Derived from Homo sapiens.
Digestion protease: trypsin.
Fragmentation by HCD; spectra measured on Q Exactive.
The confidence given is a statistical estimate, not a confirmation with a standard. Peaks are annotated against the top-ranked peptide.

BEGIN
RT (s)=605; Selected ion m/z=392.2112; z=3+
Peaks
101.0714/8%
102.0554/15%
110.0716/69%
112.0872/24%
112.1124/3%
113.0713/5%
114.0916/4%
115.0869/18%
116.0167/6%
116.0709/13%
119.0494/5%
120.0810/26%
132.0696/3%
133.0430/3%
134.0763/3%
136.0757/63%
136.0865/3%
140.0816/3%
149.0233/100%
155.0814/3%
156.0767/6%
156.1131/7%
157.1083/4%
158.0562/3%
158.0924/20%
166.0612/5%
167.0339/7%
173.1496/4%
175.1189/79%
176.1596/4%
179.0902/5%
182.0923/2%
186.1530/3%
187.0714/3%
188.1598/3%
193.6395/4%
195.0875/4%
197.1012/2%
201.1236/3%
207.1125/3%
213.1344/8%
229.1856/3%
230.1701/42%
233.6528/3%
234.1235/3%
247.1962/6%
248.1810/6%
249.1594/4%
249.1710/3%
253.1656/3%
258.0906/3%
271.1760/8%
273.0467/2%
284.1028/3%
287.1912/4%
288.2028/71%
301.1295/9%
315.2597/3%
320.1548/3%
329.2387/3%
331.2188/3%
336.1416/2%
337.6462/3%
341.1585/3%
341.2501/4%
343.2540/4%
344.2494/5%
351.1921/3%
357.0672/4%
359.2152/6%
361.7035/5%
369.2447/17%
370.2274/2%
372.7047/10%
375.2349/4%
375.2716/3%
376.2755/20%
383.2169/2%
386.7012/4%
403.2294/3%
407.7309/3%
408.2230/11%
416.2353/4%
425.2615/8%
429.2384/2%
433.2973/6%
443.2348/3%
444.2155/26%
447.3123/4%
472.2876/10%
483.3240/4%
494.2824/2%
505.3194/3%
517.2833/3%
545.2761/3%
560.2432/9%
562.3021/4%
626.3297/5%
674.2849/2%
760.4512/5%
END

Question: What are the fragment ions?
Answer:
* 175.12 = y1
* 288.20 = y2
* 403.23 = y3
* 193.64 = b1^2
* 483.32 = b2
* 386.70 = b4^2
* 444.22 = b5^2
* 157.11 = y1-H2O
* 158.09 = y1-NH3
* 271.18 = y2-NH3
* 337.65 = y5-H2O^2
* 233.65 = b2-NH3^2
* 626.33 = b3-NH3
* 102.06 = immonium E
* 112.09 = immonium R-NH3
* 133.04 = immonium C(cam)
* 230.17 = whole tag

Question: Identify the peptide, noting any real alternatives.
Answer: [TMT6plex]-RPC[Carbamidomethyl]EDLR [almost certain]

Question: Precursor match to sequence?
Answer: Error -0.8 ppm vs. calculated m/z 392.2115.

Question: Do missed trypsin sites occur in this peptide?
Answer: Missed cleavages: none.

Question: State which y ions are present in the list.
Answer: y1, y2 and y3.